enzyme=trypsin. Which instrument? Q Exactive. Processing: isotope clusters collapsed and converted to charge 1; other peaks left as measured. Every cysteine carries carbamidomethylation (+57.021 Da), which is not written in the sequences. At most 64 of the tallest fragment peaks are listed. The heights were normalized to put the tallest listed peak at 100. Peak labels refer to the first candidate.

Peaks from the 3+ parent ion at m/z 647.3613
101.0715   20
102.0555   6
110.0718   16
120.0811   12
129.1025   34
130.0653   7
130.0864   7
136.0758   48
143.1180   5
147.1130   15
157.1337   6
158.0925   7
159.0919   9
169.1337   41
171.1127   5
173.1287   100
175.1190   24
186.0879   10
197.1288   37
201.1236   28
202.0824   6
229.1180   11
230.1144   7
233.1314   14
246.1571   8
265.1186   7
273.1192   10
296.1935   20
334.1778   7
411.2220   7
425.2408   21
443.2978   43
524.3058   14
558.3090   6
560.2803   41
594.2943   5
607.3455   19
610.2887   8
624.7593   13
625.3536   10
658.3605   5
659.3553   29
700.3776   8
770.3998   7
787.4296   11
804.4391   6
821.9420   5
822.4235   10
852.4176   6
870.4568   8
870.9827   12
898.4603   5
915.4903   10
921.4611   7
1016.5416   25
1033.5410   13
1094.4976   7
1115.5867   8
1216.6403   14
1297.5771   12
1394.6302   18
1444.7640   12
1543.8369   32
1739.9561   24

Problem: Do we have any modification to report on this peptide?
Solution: The answer is no.

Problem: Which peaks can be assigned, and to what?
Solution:
m/z 147.1130: y1 +K
m/z 443.2978: y4 +PAK
m/z 787.4296: y7 +QTD
m/z 915.4903: y8 +Q
m/z 1016.5416: y9 +T
m/z 558.3090: y10^2 +V
m/z 1216.6403: y11 +T
m/z 658.3605: y12^2 +V
m/z 1444.7640: y13 +E
m/z 1543.8369: y14 +V
m/z 821.9420: y15^2 +V
m/z 1739.9561: y16 +P
m/z 201.1236: b2 +TV
m/z 625.3536: b6
m/z 129.1025: y1-H2O
m/z 130.0864: y1-NH3
m/z 770.3998: y7-NH3
m/z 898.4603: y8-NH3
m/z 607.3455: b6-H2O
m/z 173.1287: a2
m/z 425.2408: int. PVVE
m/z 524.3058: int. PVVEV
m/z 101.0715: imm(Q)
m/z 102.0555: imm(E)

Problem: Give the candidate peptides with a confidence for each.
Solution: TVPVVEVTVTQQTDPAKK, 0.99

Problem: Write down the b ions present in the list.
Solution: b2 and b6.

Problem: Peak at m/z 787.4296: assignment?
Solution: mz=787.4296; ion=y7; description=the last 7 residues (QTDPAKK), charge 1+

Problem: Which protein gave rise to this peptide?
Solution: Uncharacterized protein (Tb07.26A24.390, Q57X91), residues 341 to 358.

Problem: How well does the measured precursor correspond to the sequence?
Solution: Expected m/z 647.3615; deviation -0.3 ppm.